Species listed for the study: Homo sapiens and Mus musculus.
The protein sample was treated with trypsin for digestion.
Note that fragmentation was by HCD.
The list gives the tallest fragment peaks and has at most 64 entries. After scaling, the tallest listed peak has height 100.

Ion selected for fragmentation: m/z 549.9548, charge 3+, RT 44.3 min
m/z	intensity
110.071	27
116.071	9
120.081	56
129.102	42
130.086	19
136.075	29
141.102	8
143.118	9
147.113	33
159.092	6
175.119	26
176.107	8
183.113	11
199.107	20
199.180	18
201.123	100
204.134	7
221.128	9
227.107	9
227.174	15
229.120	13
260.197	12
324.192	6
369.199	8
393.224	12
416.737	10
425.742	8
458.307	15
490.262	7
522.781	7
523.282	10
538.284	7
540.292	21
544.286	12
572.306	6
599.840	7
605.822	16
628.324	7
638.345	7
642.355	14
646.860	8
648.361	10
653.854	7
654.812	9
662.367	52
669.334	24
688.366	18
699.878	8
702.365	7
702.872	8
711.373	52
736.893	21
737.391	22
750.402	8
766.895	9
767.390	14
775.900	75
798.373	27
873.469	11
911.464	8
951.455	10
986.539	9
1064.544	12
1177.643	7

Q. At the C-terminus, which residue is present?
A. Arginine, R.

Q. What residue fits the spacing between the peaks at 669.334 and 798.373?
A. The residue matching the gap of 129.039 is glutamate (E), residue mass 129.043.

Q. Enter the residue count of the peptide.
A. Residue count: 13.

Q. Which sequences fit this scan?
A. PEERPKLEEFFAR
Estimated confidence: very strong

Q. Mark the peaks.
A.
120.08	Imm-F
175.12	y1
199.11	a2
369.20	b6(2+)
393.22	y3
416.74	b7-H2O(2+)
425.74	b7(2+)
490.26	b8(2+)
540.29	y4
544.29	precursor-NH3(3+)
628.32	b10(2+)
638.35	y10-NH3(2+)
646.86	y10(2+)
669.33	y5
702.37	y11-H2O(2+)
702.87	y11-NH3(2+)
711.37	y11(2+)
737.39	b6
766.90	y12-H2O(2+)
767.39	y12-NH3(2+)
775.90	y12(2+)
798.37	y6
911.46	y7